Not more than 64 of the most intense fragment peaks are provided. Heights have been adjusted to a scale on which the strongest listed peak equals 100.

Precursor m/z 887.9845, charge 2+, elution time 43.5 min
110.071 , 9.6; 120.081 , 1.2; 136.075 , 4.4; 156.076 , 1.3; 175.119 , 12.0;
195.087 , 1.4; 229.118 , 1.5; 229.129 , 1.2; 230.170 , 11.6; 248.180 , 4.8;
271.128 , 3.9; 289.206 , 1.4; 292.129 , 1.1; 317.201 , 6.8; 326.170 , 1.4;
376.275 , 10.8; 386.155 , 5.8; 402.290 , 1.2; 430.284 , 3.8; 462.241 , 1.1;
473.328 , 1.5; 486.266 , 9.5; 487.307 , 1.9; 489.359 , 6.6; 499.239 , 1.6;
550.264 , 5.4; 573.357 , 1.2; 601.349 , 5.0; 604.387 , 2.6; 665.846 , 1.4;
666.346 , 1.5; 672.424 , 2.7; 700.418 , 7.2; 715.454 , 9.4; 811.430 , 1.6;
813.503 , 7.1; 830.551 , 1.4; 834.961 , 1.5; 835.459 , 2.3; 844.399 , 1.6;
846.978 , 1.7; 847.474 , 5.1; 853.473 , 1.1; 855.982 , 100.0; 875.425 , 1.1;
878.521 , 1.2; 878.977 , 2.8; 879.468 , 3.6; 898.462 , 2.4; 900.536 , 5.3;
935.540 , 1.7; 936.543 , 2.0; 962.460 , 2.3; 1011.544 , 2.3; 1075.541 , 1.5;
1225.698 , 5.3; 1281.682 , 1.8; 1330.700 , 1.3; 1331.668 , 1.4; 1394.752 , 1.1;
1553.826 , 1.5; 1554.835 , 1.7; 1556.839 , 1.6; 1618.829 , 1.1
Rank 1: [TMT6plex]-SLGNVISPLDM[Oxidation]VER
How sure: confident
Modified residues: a TMT 6/10/11-plex tag on the N-terminus and oxidation on M11
Calculated monoisotopic mass: 1773.9498 Da
Precursor error: +2.6 ppm
Backbone bonds with an ion: 9 of 13
Neutral mass: 1773.954 Da
Ion assignments:
mz,ion
175.119,y1
230.170,tag ion
289.206,a1
317.201,b1
326.170,PLD internal
402.290,a2
430.284,b2
486.266,y4-CH4SO
487.307,b3
550.264,y4
573.357,a4
601.349,b4
672.424,a5
700.418,b5
811.430,y7-CH4SO
813.503,b6
855.982,parent-CH4SO^2
875.425,y7
878.977,parent-H2O^2
879.468,parent-NH3^2
898.462,y8-CH4SO
900.536,b7
962.460,y8
1011.544,y9-CH4SO
1075.541,y9
1225.698,b10
1281.682,y12-CH4SO

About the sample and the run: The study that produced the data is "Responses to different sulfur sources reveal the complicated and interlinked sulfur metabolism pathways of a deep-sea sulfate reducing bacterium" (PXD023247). This sample is of Oceanidesulfovibrio marinus origin. Sample details: run type: fraction series; strain: CS1; material: cells. Peptides were generated by digestion with trypsin. Instrument: Q Exactive Plus, HCD.